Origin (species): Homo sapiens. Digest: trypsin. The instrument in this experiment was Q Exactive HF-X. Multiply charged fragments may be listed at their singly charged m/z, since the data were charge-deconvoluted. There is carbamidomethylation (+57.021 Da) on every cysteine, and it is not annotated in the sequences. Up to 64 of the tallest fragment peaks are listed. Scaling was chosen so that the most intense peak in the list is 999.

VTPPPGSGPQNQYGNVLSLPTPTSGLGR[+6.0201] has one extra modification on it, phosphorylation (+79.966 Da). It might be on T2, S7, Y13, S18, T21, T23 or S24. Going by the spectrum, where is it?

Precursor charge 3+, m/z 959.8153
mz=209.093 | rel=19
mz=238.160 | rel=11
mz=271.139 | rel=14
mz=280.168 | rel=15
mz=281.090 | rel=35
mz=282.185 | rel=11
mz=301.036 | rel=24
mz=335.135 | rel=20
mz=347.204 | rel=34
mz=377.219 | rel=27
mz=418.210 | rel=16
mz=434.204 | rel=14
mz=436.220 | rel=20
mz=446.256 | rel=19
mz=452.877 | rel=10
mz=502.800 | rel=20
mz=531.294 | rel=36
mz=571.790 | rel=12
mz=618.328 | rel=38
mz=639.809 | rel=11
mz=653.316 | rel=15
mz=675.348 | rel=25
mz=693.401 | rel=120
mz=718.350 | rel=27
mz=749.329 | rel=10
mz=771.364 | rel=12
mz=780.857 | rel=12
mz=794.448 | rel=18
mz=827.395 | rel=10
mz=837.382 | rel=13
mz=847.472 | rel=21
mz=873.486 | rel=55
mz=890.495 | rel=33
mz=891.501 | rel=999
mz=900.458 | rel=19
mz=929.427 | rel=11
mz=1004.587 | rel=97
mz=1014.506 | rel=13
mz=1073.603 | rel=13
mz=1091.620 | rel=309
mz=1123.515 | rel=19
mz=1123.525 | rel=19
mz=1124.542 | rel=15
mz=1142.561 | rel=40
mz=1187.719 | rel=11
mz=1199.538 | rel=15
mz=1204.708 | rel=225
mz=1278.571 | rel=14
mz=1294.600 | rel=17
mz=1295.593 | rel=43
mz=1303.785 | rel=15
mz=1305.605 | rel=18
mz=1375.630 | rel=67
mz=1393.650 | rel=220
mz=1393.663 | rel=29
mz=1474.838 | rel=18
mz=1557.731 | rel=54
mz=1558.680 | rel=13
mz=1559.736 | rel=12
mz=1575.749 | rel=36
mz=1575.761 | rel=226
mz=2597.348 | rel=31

It sits on T2: VT[+79.9663]PPPGSGPQNQYGNVLSLPTPTSGLGR[+6.0201]. T2 accounts for b2 at 281.090 and y26 at 2597.348, which S7 cannot do. The signal assigned to b2 at 281.090 and y26 at 2597.348 is compatible with T2 and not with Y13. Ion(s) b2 at 281.090, y11 at 1091.620 and y12 at 1204.708: match for T2, no match for S18.

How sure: probable, 95%
Labelled peaks: y2 238.160, int. GNV 271.139, b3-H3PO4 280.168, b2 281.090, int. YGN 335.135, y7²⁺ 347.204, b4-H3PO4 377.219, int. YGNV 434.204, int. PPPGS 436.220, y9²⁺ 446.256, y10²⁺ 502.800, b6-H3PO4 531.294, b7-H3PO4 618.328, b8-H3PO4 675.348, y7 693.401, y8 794.448, y9-H2O 873.486, y9 891.501, b10-H3PO4 900.458, y10 1004.587, b11-H3PO4 1014.506, y11-H2O 1073.603, y11 1091.620, b12-H3PO4 1142.561, y12 1204.708, y13 1303.785, y15 1474.838, b16-H3PO4 1575.761, y26 2597.348